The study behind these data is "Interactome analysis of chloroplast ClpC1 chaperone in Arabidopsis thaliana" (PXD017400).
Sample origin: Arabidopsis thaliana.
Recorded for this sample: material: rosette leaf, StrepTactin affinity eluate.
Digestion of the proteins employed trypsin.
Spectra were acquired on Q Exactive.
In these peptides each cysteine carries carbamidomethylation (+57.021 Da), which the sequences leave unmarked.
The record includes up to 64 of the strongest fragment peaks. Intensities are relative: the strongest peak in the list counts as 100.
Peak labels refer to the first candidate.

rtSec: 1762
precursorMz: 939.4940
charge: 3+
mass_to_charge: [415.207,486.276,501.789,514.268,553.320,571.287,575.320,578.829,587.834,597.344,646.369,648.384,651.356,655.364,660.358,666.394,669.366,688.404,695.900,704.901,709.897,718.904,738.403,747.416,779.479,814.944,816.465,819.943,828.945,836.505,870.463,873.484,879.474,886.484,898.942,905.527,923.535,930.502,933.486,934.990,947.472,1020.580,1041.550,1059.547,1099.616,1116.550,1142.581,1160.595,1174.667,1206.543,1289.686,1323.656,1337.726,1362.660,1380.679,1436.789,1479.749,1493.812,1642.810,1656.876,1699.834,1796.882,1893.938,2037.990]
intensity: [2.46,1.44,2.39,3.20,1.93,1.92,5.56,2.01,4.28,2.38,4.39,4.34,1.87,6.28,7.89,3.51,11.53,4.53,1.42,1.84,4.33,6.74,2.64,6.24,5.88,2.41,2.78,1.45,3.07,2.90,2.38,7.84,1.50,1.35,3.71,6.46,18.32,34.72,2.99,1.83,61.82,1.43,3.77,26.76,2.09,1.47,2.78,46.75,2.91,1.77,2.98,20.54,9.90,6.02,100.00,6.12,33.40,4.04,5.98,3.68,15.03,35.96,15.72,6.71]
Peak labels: 1380.679: y13; 947.472: y18^2; 1160.595: y11; 1796.882: y17; 930.502: y9; 1479.749: y14; 1059.547: y10; 1323.656: y12; 923.535: b9; 1893.938: y18; 1699.834: y16; 669.366: b13^2; 1337.726: b13; 660.358: b13-H2O^2; 873.484: y8; 718.904: b14^2; 2037.990: y20; 905.527: b9-H2O; 747.416: b15^2; 1436.789: b14; 1362.660: y13-H2O; 1642.810: y15; 779.479: b7; 575.320: y5; 688.404: y6; 648.384: b6-H2O; 709.897: b14-H2O^2; 587.834: b12^2; 1493.812: b15; 1041.550: y10-H2O; 898.942: y17^2; 1656.876: b16; 666.394: b6; 514.268: internal PPGYV; 828.945: b16^2; 933.486: precursor-H2O^3; 1289.686: y25^2; 1174.667: b12; 836.505: b8; 816.465: y7; 1142.581: y11-H2O; 738.403: b15-H2O^2; 501.789: b10-H2O^2; 870.463: b17-H2O^2; 1099.616: b11-H2O; 578.829: b12-H2O^2; 571.287: internal PPGYVG; 934.990: b18-H2O^2; 879.474: b17^2; 819.943: b16-H2O^2; 1020.580: b10
ID: HTVSKLIGSPPGYVGYTEGGQLTEAVR
Estimated confidence: 99%
Molecular formula: C125H198N34O40
Precursor mass error: +3.4 ppm
Neutral mass: 2815.460 Da